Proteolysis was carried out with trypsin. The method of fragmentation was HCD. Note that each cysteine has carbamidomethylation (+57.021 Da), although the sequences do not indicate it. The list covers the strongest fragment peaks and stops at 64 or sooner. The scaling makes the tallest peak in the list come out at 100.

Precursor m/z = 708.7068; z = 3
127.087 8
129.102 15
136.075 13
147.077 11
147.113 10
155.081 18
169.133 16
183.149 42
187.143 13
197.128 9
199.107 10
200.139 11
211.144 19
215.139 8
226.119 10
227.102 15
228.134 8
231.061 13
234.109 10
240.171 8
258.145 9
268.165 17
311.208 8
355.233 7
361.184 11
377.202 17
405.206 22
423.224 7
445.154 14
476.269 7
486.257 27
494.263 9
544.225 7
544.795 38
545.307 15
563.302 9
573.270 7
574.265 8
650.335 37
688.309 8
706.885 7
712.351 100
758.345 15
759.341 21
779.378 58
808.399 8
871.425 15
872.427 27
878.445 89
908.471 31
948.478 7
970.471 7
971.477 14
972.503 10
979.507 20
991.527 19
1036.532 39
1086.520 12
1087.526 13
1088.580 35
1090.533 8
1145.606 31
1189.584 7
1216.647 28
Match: KEEVPEPVAGPIVESSVTEK
Certainty: 99%
Modifications: none
Chemical formula: C93H154N22O34
Calculated monoisotopic mass: 2123.0998 Da
Precursor error: -0.6 ppm
Backbone bonds with an ion: 15 of 19
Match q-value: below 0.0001
Neutral mass: 2123.099 Da
Assigned peaks: 127.09 (int(GP-CO)) | 129.10 (y1-H2O) | 147.11 (y1) | 155.08 (int(GP)) | 169.13 (int(VP-CO)) | 183.15 (int(PI-CO)) | 197.13 (int(VP)) | 199.11 (int(PE-CO)) | 211.14 (int(PI)) | 226.12 (int(AGP)) | 227.10 (int(PE)) | 228.13 (int(VAG)) | 258.15 (b2) | 268.17 (int(PVA)) | 377.20 (y3) | 405.21 (b7²⁺) | 423.22 (int(VPEP)) | 476.27 (y4) | 486.26 (b4) | 494.26 (int(PEPVA)) | 544.80 (y10²⁺) | 563.30 (y5) | 650.34 (y6) | 706.89 (y14²⁺) | 712.35 (b6) | 779.38 (y7) | 878.45 (y8) | 908.47 (b8) | 979.51 (b9) | 991.53 (y9) | 1036.53 (b10) | 1088.58 (y10) | 1145.61 (y11) | 1216.65 (y12)